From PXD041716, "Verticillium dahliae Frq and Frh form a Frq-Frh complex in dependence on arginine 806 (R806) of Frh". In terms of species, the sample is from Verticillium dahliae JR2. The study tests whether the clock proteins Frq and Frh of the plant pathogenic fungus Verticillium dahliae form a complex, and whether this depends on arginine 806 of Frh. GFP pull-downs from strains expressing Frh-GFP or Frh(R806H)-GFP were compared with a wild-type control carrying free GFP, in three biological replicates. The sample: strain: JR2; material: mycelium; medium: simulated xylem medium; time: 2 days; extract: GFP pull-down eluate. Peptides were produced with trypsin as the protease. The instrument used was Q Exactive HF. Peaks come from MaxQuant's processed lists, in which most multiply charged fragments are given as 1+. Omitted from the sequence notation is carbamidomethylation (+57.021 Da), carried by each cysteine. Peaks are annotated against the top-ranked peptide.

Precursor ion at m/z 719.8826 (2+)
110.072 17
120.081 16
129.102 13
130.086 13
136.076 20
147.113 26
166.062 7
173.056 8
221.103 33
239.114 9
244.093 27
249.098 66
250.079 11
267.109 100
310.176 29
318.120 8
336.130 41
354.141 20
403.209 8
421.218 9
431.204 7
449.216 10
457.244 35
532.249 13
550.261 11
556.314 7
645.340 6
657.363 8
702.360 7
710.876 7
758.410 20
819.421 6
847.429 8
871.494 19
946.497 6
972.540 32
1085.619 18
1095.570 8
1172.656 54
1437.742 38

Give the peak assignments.
147.113 is y1; 310.176 is y2; 457.244 is y3; 556.314 is y4; 657.363 is y5; 758.410 is y6; 871.494 is y7; 972.540 is y8; 1085.619 is y9; 1172.656 is y10; 267.109 is b2; 354.141 is b3; 129.102 is y1-H2O; 130.086 is y1-NH3; 249.098 is b2-H2O; 336.130 is b3-H2O; 449.216 is b4-H2O; 550.261 is b5-H2O; 239.114 is a2; 710.876 is parent-H2O++; 110.072 is imm(H); 120.081 is imm(F); 136.076 is imm(Y)

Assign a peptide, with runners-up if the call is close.
EHSLTITTVFYK (confidence 0.99)

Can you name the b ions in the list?
b2 and b3.

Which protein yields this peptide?
nitric oxide dioxygenase (BJF96_g9975, A0A2J8EPV9), residues 54 to 65; it is shared, with other genes numbering 1.

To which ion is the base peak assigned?
m/z 267.109 = b2; the first 2 residues (EH), charge 1+.